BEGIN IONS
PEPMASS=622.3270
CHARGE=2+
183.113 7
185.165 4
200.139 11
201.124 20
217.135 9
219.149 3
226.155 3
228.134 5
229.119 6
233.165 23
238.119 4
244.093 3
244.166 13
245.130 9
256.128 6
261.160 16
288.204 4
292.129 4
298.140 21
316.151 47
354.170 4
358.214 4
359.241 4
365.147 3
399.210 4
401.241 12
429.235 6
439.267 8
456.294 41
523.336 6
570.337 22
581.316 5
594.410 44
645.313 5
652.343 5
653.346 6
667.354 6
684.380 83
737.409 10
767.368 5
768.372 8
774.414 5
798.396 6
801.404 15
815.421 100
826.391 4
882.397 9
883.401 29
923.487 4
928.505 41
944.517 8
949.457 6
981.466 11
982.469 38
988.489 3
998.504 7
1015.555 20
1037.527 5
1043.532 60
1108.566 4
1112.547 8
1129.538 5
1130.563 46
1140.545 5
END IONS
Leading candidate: LSDLMNNPALR [confident, 99%]
Modified residues: none
Monoisotopic mass: 1242.6391 Da
Precursor error: +0.3 ppm
Cleavages seen: 9 of 10
Taxon: Saccharomyces cerevisiae
Peptide ends: one end was not made by the enzyme
Residues whose order the peaks leave open: L10-R11
Fragment matches: 288.204 (y2), 359.241 (y3), 456.294 (y4), 570.337 (y5), 684.380 (y6), 815.421 (y7), 928.505 (y8), 1043.532 (y9), 1130.563 (y10), 201.124 (b2), 316.151 (b3), 429.235 (b4), 439.267 (y4-NH3), 667.354 (y6-NH3), 798.396 (y7-NH3), 1112.547 (y10-H2O), 183.113 (b2-H2O), 298.140 (b3-H2O), 401.241 (a4), 229.119 (int. DL)

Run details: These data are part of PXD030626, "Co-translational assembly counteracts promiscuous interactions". Taxonomy: Saccharomyces cerevisiae. Experimental condition: material: affinity pull-down eluate. Proteins were proteolysed with trypsin. MS instrument: Orbitrap Fusion Lumos. The peak lists were processed by MaxQuant, which moves fragments of known charge to their 1+ m/z.